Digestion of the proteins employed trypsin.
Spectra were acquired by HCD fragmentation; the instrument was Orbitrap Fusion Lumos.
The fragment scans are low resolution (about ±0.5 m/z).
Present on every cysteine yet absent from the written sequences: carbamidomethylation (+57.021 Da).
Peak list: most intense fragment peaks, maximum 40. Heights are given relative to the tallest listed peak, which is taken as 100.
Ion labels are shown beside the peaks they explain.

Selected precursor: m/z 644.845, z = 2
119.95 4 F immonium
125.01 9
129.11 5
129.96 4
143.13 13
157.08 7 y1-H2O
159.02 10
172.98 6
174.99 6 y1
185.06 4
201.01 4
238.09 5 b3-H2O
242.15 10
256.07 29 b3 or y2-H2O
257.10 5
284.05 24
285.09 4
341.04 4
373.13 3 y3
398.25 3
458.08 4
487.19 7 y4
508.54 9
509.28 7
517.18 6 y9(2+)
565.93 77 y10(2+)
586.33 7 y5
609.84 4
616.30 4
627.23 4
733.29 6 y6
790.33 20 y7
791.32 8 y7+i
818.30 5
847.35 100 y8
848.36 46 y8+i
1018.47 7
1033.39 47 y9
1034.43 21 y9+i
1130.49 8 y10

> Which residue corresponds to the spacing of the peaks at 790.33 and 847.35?
They sit 57.02 apart, and that matches glycine (G) (residue mass 57.02).

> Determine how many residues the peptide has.
It contains 12 residues.

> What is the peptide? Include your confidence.
ASPWGGFVNVVR
Probability: 0.99
Runners-up: nothing close

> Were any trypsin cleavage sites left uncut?
Zero.

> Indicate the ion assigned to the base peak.
m/z 847.35 is assigned as y8, that is, the last 8 residues (GGFVNVVR), charge 1+.

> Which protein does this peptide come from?
Uncharacterized protein (A0A913YR76), residues 317 to 328 (other genes whose proteins hold it: 24).

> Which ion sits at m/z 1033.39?
Peak m/z 1033.39 -> y9: the last 9 residues (WGGFVNVVR), charge 1+.